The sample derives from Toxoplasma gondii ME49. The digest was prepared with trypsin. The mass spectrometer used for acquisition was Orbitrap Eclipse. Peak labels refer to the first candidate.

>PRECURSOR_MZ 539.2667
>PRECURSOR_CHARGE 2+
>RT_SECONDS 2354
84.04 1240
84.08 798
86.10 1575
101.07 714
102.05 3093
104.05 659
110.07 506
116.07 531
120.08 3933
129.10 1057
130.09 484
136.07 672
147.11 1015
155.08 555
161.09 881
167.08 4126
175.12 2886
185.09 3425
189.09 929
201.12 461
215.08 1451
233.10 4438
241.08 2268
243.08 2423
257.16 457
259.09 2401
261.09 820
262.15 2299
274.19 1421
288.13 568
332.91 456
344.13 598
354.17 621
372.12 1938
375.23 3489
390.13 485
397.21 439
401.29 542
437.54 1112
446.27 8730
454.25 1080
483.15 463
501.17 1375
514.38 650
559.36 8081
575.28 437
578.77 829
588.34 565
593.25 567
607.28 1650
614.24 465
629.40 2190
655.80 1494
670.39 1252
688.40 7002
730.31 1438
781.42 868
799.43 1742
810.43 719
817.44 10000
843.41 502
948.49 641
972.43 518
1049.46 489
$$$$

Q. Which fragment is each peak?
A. 175.12 -> y1 +R, 274.19 -> y2 +V, 375.23 -> y3 +T, 446.27 -> y4 +A, 559.36 -> y5 +L, 688.40 -> y6 +E, 817.44 -> y7 +E, 948.49 -> y8 +M, 261.09 -> b2 +EM, 390.13 -> b3 +E, 257.16 -> y2-NH3, 670.39 -> y6-H2O, 799.43 -> y7-H2O, 243.08 -> b2-H2O, 372.12 -> b3-H2O, 501.17 -> b4-H2O, 614.24 -> b5-H2O, 102.05 -> a1, 233.10 -> a2, 201.12 -> int TV, 241.08 -> int EE-H2O, 259.09 -> int EE, 84.04 -> imm(E-H2O), 86.10 -> imm(L/I), 104.05 -> imm(M)

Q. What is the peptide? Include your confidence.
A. EMEELATVR (99%)

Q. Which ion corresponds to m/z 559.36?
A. That's y5 at m/z 559.36, in other words the last 5 residues (LATVR), charge 1+.